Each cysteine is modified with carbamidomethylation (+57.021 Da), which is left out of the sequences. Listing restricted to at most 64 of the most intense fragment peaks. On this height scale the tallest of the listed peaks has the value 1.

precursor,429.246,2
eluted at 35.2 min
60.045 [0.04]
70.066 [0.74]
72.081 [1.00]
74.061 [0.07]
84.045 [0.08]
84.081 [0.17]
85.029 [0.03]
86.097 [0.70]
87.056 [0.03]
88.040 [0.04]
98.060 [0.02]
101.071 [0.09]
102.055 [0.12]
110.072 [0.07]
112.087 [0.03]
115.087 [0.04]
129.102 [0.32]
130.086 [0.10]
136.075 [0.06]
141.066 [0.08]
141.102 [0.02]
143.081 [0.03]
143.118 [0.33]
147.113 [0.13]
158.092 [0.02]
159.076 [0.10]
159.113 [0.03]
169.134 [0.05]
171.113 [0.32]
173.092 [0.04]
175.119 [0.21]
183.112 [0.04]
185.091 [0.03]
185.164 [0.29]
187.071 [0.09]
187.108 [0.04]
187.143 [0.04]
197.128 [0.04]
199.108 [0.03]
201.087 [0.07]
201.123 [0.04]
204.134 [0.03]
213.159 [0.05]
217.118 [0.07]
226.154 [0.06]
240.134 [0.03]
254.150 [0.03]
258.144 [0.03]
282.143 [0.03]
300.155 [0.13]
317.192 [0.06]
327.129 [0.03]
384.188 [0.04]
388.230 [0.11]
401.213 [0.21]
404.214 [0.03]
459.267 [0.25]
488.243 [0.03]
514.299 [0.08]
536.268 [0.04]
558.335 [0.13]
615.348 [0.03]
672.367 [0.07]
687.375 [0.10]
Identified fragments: 175.12 y1; 317.19 y3; 388.23 y4; 459.27 y5; 558.34 y6; 687.38 y7; 171.11 b2; 300.16 b3; 158.09 y1-NH3; 282.14 b3-H2O; 143.12 a2; 72.08 imm(V); 84.05 imm(E-H2O); 102.06 imm(E); 112.09 imm(R-NH3)
Match: VAEVAAAAR, 99%
Mods: none
Chemical formula: C36H64N12O12
Theoretical neutral mass: 856.4767 Da
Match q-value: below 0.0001
Neutral mass: 856.477 Da

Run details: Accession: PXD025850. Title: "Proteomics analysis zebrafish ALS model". The sample was sourced from Danio rerio. Sample conditions: material: whole larvae; time: 6 days post fertilization. Digested with trypsin. What were the spectra measured on? Q Exactive.